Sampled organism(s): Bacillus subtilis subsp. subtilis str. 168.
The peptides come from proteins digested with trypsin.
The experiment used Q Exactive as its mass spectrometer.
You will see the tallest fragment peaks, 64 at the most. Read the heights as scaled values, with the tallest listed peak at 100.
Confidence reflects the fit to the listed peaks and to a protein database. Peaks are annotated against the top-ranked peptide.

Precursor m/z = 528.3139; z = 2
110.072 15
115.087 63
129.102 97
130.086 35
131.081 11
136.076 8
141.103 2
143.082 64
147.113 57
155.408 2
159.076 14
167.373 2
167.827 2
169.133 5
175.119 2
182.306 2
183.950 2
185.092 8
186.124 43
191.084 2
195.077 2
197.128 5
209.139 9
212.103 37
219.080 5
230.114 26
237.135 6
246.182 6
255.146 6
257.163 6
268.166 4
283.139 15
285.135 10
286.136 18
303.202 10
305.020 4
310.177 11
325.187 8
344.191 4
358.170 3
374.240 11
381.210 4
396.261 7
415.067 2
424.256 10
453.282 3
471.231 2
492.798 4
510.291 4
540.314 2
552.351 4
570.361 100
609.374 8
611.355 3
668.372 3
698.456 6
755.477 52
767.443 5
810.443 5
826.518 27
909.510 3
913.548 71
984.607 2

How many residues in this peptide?
12 residues in total.

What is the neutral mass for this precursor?
1054.613 Da, the result of (m/z minus 1.00728) times 2.

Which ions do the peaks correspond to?
y6+ at 570.361, y1-H2O+ at 129.102, y10+ at 913.548, b2+ at 143.082, a2+ at 115.087, y1+ at 147.113, y8+ at 755.477, int GK at 186.124, b3-H2O+ at 212.103, y1-NH3+ at 130.086, y9+ at 826.518, b3+ at 230.114, b4-H2O+ at 283.139, int AS at 159.076, y4+ at 374.240, int AS-CO at 131.081, int PVAGV at 424.256, y3+ at 303.202, int PVAG at 325.187, int KPVA at 396.261, y7+ at 698.456, int AGK at 257.163, y2+ at 246.182, int PV-CO at 169.133, b10+ at 810.443, int PV at 197.128, y11++ at 492.798, int PVA at 268.166, int SAGK at 344.191, b11+ at 909.510, b5+ at 358.170

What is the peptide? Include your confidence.
AASAGKPVAGVK
Certainty: very high, 99%

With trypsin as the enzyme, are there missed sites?
Count: 0.